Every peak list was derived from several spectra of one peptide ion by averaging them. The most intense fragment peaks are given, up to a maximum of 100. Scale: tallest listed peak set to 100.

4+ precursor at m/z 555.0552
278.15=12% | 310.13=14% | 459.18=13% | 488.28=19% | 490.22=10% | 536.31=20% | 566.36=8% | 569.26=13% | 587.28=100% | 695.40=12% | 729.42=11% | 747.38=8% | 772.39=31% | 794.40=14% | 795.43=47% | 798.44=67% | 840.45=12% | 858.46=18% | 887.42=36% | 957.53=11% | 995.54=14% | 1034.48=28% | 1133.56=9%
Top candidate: LLEAGIKPVYVFDGKPPDMK (confidence 90%)
Modified residues: none
Monoisotopic mass: 2216.1915 Da
Bond coverage: 7 of 19
Protein: Flap endonuclease 1 (FEN1, B4FHY0)
Organism: Zea mays
Order taken from the database: L1-Y10, G14-K15, P17-D18, M19-K20
Fragment annotation:
278.15,y2+
310.13,internal-PPD
488.28,internal-KPVY
490.22,y4+
569.26,y5-H2O+
587.28,y5+
772.39,y7+
858.46,y15-H2O++
887.42,y8+
1034.48,y9+
1133.56,y10+

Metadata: organism=Zea mays. Peptides were fragmented with CID.